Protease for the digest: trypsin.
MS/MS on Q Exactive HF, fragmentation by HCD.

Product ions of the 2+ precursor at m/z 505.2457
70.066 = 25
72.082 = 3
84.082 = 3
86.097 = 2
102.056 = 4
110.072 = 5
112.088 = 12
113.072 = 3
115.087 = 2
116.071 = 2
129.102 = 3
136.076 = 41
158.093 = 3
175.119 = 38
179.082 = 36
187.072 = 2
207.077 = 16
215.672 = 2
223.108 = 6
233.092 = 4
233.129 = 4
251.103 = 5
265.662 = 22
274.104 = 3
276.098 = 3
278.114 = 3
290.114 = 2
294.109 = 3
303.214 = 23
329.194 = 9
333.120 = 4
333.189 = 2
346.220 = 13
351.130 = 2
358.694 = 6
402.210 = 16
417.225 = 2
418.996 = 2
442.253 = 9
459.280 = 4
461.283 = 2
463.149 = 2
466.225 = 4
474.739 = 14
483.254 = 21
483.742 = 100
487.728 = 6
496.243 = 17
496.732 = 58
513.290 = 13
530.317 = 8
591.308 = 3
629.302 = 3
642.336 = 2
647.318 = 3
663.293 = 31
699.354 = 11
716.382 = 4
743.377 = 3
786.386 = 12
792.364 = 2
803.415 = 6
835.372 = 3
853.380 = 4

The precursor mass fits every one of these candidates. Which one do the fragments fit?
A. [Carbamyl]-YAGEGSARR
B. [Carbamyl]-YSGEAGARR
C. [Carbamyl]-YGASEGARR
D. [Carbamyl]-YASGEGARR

Answer: B, [Carbamyl]-YSGEAGARR.

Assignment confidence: good, 90%
Peak annotations: 102.06 immonium E; 112.09 immonium R-NH3; 136.08 immonium Y; 158.09 y1-NH3; 175.12 y1; 179.08 a1; 187.07 int(GE); 207.08 b1; 265.66 y5^2; 274.10 int(SGE); 276.10 b2-H2O; 294.11 b2; 333.12 b3-H2O; 351.13 b3; 358.69 y7^2; 402.21 y8^2; 442.25 y4-NH3; 459.28 y4; 496.24 precursor-H2O^2; 496.73 precursor-NH3^2; 513.29 y5-NH3; 530.32 y5; 642.34 y6-NH3; 699.35 y7-NH3; 716.38 y7; 786.39 y8-NH3; 803.42 y8; 835.37 b8